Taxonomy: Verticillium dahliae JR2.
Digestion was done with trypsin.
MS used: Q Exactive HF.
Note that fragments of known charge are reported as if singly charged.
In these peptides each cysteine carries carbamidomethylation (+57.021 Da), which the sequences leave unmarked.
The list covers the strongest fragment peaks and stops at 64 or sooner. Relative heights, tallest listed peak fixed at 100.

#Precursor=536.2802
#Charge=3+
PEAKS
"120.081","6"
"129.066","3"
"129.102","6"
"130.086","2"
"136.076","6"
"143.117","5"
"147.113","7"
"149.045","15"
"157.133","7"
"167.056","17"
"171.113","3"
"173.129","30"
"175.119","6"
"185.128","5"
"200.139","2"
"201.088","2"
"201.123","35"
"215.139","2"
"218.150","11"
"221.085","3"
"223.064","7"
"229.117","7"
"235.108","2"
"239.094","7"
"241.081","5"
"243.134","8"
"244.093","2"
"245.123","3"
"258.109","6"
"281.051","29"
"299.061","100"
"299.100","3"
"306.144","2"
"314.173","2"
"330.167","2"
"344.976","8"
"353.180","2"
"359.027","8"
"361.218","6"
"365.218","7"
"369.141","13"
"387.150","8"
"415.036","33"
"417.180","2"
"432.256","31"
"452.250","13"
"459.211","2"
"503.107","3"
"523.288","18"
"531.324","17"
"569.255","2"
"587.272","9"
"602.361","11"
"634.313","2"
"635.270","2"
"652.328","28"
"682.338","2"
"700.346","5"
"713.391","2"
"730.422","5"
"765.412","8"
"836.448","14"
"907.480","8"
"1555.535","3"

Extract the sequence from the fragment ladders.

Charge 3+ and m/z 536.2802 put the neutral mass of the precursor at 1605.819 Da.

Starting from water plus a proton (19.018), the y series reads from the C-terminus:
y1 147.113: +128.095 = K
y2 218.150: +71.037 = A
y3 365.218: +147.068 = F
y4 452.250: +87.032 = S
y5 523.288: +71.038 = A
y6 652.328: +129.040 = E
y7 765.412: +113.084 = L/I
y8 836.448: +71.036 = A
y9 907.480: +71.032 = A
Last y ion to MH+: 699.35 = unidentified residues

Here is the b series, read from the N-terminus and starting from a proton (1.007):
b2 201.123: +200.116 = possibly L/I + S, or T + V
b3 330.167: +129.044 = E
b4 459.211: +129.044 = E
b5 587.272: +128.061 = Q
b6 700.346: +113.074 = L/I

What the steps support is [200.116 Da]EEQLAALEASFAK; they leave the rest open. L stands for leucine or isoleucine, which have the same mass.

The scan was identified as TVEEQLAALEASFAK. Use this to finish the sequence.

200.116: TV, 200.116 by calculation
The peptide's calculated mass is 1605.825 Da.

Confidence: 99%
Explained peaks:
120.081 immonium F
129.102 y1-18
130.086 y1-17
147.113 y1
173.129 a2
200.139 y2-18
201.123 b2
218.150 y2
306.144 internal ASF
314.173 internal ALE
330.167 b3
365.218 y3
369.141 internal EEQ-18
387.150 internal EEQ
452.250 y4
459.211 b4
523.288 y5
569.255 b5-18
587.272 b5
634.313 y6-18
652.328 y6
682.338 b6-18
700.346 b6
765.412 y7
836.448 y8
907.480 y9